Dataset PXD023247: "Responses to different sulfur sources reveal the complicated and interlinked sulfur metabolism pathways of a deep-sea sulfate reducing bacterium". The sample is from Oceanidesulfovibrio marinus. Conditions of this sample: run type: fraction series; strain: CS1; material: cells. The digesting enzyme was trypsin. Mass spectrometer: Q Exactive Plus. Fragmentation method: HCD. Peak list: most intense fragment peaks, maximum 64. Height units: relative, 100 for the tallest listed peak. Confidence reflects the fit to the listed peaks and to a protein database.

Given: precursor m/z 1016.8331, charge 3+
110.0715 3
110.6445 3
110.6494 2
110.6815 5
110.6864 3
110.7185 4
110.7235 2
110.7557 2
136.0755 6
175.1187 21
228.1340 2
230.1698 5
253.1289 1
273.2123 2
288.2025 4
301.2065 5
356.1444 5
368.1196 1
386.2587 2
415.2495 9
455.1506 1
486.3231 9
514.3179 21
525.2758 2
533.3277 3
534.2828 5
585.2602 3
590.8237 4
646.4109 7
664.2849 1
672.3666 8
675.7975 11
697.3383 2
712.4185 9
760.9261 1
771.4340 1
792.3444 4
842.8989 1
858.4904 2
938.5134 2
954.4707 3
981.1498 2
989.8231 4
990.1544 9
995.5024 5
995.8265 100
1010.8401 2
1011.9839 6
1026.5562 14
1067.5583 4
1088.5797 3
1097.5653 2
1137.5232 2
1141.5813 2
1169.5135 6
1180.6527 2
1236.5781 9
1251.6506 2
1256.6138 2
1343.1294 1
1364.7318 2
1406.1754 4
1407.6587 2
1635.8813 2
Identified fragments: y1 175.12, y2 288.20, y6 672.37, y7 771.43, y10 1026.56, y11 1141.58, y12 1256.61, y13(2+) 697.34, y16(2+) 842.90, b2 386.26, b3 533.33, b4 646.41, b6 858.49, b8 1088.58, b9 1251.65, b10 1364.73, b15(2+) 954.47, b16(2+) 1011.98, parent-H2O(3+) 1010.84, internal-HDD 368.12, internal-SHDD 455.15, H immonium 110.07, Y immonium 136.08, intact tag 230.17
Ranking:
1) [TMT6plex]-GVFLPDTEYLGFSHDDPGTVPASELR - good, 90%
Formula: C135[13C]4H207N32[15N]O44; Theoretical neutral mass: 3047.5079 Da; Intensity explained: 28%; Protein's organism: Oceanidesulfovibrio marinus